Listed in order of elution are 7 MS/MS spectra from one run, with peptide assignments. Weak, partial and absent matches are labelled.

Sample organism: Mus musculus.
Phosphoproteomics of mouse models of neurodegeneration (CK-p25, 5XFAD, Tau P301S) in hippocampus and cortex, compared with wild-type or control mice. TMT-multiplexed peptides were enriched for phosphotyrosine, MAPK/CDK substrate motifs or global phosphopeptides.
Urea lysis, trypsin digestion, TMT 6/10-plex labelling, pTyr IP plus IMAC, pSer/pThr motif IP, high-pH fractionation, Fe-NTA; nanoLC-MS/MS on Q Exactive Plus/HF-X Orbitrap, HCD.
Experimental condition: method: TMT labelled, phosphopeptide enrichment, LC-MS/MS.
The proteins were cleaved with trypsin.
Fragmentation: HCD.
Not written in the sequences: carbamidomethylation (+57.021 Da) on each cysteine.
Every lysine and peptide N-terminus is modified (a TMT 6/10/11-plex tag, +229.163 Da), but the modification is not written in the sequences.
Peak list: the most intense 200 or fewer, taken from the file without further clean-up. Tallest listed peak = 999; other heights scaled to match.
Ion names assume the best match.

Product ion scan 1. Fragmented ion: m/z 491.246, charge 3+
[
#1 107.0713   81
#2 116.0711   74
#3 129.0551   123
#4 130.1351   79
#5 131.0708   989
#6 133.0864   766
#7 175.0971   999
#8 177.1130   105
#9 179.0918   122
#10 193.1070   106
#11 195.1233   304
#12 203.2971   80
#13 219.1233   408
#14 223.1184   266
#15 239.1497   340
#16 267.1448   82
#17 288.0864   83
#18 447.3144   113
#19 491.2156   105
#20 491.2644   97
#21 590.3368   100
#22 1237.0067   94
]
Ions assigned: nothing assigned
Ranking: no peptide assigned

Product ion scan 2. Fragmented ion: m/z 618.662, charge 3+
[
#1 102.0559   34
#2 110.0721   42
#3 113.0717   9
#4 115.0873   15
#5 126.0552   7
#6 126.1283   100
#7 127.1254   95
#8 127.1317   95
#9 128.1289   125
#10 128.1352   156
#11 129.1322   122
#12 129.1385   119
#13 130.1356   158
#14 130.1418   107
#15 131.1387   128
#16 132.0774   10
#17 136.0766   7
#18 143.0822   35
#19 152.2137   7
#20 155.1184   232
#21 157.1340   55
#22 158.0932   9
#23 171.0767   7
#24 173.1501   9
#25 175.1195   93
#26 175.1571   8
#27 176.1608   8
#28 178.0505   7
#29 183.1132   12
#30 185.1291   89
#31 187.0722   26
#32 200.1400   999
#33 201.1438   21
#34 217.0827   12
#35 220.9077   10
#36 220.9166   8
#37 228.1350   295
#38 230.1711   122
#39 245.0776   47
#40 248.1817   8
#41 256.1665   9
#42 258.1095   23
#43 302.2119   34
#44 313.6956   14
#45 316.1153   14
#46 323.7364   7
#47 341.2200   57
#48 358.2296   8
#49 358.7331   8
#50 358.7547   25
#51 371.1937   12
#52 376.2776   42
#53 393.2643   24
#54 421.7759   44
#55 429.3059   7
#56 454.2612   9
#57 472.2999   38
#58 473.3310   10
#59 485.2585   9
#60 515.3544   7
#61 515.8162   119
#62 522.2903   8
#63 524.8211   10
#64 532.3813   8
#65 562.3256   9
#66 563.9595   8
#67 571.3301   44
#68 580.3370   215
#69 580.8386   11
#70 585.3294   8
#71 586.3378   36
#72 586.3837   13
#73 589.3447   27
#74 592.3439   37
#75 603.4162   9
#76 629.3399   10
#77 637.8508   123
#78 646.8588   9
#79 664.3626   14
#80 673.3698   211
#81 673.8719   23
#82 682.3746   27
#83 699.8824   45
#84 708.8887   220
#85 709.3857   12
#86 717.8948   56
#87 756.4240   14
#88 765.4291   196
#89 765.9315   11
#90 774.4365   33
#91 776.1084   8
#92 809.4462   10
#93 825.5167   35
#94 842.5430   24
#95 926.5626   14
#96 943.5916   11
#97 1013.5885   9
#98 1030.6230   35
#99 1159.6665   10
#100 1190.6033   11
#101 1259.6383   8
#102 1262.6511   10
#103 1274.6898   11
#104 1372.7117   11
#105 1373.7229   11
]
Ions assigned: nothing assigned
Ranking: unidentified

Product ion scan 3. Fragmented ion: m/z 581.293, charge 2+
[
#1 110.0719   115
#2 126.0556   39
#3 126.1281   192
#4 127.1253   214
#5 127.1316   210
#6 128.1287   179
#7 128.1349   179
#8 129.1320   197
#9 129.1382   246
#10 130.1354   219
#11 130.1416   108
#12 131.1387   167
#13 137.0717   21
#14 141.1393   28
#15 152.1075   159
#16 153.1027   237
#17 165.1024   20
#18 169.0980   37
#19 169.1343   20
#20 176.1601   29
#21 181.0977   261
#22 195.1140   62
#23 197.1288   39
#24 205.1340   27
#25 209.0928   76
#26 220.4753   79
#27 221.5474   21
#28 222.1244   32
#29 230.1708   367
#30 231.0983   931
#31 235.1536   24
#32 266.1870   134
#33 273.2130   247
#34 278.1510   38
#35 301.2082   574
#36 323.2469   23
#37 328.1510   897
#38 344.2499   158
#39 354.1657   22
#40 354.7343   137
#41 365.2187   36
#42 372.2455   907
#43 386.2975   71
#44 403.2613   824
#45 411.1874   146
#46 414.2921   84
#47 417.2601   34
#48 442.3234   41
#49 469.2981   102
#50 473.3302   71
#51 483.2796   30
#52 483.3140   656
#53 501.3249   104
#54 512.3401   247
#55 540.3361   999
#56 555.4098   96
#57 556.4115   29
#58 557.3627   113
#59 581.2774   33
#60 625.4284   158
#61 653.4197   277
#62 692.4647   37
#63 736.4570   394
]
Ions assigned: nothing assigned
Ranking: not identified

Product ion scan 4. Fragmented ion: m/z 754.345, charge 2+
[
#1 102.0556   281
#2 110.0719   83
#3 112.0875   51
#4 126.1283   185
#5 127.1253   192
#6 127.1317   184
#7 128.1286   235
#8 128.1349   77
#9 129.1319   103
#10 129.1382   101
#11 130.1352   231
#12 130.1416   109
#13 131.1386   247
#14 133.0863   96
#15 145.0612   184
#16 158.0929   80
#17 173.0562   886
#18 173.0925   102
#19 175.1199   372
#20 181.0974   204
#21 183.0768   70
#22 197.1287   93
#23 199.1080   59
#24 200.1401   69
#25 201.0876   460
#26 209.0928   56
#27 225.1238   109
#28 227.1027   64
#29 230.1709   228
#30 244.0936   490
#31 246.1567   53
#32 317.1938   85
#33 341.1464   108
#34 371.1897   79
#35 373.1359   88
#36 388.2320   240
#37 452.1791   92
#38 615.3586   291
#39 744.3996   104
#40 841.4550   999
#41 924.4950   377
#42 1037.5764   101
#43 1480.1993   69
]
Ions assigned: nothing assigned
Ranking: no reliable match

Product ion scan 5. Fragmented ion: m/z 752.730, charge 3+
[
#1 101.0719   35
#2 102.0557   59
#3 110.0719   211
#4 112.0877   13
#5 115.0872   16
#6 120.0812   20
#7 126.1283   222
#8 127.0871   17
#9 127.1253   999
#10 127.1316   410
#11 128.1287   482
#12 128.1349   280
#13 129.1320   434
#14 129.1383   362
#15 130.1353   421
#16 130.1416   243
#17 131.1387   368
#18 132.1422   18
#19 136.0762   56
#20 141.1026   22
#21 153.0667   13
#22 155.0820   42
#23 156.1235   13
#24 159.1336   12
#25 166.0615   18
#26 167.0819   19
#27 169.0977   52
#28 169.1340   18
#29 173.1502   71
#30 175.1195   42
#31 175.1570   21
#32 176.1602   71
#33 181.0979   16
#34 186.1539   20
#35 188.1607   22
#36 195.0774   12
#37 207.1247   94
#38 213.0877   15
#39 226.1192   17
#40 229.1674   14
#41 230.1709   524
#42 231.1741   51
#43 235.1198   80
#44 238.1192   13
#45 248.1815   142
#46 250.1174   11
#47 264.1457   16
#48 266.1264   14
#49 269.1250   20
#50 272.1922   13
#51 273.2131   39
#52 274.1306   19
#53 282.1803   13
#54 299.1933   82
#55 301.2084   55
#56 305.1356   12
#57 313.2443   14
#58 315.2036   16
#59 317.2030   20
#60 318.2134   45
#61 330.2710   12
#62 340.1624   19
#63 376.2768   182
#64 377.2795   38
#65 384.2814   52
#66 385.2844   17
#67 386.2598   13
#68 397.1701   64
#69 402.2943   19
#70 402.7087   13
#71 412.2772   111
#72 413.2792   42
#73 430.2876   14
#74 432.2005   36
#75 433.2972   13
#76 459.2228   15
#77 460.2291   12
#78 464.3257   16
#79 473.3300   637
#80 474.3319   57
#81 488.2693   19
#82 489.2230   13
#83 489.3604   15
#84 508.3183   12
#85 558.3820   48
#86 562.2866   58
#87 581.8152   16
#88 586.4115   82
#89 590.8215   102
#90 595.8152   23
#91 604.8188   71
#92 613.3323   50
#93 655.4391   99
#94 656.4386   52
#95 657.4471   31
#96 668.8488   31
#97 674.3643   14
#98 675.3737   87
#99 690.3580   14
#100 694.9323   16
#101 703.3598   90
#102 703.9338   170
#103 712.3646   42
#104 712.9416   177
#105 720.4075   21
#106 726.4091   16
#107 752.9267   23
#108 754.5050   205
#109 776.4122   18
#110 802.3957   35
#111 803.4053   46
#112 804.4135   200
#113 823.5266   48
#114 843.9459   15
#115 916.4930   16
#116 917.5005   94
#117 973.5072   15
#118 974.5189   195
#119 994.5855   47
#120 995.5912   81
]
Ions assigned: nothing assigned
Ranking: unknown

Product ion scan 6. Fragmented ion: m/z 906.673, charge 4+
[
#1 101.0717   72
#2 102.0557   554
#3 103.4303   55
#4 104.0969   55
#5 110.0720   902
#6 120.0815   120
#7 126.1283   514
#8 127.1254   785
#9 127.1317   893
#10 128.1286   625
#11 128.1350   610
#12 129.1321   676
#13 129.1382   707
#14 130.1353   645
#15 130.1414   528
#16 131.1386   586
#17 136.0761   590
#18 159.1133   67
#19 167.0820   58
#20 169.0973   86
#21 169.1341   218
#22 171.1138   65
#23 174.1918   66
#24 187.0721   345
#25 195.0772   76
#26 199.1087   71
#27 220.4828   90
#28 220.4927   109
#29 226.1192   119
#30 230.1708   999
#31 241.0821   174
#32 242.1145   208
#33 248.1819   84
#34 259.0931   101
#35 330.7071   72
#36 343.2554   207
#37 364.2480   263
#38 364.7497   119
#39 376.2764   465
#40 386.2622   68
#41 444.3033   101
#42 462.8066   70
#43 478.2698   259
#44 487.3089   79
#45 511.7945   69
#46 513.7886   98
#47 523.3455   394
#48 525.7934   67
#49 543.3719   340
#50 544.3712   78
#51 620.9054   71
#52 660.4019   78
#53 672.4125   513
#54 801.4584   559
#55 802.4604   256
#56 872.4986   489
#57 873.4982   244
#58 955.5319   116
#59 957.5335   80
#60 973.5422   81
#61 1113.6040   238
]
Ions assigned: nothing assigned
Ranking: not identified

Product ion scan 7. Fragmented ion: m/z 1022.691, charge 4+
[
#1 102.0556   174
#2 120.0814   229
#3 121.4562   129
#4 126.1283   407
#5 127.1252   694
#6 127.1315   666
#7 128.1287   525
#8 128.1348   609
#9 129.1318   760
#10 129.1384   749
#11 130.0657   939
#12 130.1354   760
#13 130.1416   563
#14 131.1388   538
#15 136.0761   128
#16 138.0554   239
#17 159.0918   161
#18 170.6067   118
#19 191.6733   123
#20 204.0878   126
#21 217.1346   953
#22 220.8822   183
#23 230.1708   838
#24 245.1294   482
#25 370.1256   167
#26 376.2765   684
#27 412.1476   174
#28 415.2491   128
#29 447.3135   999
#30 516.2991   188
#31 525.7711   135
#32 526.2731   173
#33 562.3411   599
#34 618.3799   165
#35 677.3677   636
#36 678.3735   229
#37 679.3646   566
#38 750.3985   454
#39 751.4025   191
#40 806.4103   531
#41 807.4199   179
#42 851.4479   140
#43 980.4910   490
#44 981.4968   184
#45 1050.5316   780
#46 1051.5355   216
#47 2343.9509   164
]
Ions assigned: nothing assigned
Ranking: not identified